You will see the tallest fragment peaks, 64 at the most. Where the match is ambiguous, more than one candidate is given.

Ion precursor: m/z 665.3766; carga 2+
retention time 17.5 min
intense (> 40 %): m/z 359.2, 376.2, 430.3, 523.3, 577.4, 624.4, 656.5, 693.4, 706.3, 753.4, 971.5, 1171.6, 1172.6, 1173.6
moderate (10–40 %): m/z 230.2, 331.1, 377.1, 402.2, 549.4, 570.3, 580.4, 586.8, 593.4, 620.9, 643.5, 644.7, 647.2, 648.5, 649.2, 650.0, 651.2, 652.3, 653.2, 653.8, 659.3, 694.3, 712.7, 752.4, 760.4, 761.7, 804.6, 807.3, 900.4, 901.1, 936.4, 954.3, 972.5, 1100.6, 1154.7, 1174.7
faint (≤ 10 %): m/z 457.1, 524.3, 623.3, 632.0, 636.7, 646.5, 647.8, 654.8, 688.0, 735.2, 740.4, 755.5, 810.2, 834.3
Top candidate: [TMT6plex]-EAFETFK[TMT6plex]
Probability correct: 0.99
Close rivals: none in contention
Modified residues: a TMT 6/10/11-plex tag on the N-terminus and a TMT 6/10/11-plex tag on K7; Formula: C57[13C]8H98N10[15N]2O17; Calculated mass: 1328.7382 Da; Error: +0.3 ppm; Cleavages seen: 6 of 6; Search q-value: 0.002; From protein: Sorbitol dehydrogenase (SORD, Q00796); Organism: Homo sapiens; Neutral mass: 1328.739 Da; Termini: one end was not made by the enzyme; Residues the ladder does not order: none
Matched peaks: 331.1 (a1), 359.2 (b1), 376.2 (y1), 377.1 (y1 isotope), 402.2 (a2), 430.3 (b2), 523.3 (y2), 524.3 (y2 isotope), 549.4 (a3), 577.4 (b3), 624.4 (y3), 656.5 (parent-18^2), 706.3 (b4), 753.4 (y4), 807.3 (b5), 900.4 (y5), 936.4 (b6-18), 971.5 (y6), 972.5 (y6 isotope)

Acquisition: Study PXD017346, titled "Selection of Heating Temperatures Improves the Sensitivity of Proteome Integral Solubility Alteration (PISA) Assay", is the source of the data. organism=Homo sapiens. Experimental condition: material: cell line lysate. The proteins had been digested by trypsin. Instrument = Orbitrap Fusion; fragmentation = CID. Fragment tolerance: 0.5 m/z.